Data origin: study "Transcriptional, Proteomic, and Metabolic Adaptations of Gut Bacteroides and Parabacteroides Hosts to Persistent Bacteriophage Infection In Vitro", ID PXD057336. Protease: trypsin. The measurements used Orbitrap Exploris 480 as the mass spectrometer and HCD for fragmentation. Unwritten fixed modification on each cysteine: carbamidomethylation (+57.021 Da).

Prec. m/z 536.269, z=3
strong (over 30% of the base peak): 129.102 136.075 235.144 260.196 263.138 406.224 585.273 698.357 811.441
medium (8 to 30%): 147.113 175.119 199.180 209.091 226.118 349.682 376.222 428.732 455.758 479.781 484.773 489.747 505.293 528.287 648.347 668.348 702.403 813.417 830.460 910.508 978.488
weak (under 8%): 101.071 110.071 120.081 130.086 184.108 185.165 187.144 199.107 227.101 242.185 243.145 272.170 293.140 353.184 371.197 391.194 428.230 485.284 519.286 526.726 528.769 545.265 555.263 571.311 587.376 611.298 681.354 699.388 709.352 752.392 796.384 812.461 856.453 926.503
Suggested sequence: QQIMQPEADAYKGK
ID confidence: fairly high
Runners-up: none
PTMs: none
Formula: C69H111N19O23S
Calculated mass: 1605.7821 Da
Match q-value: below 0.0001
Measured neutral mass: 1605.785 Da
Interpreted peaks: 129.102: y1-H2O; 136.075: immonium Y; 147.113: y1; 489.747: y9²⁺; 978.488: y9; 752.392: y7; 130.086: y1-NH3; 681.354: y6; 611.298: b5-H2O; 101.071: a1; 353.184: b3-NH3; 545.265: y10-NH3²⁺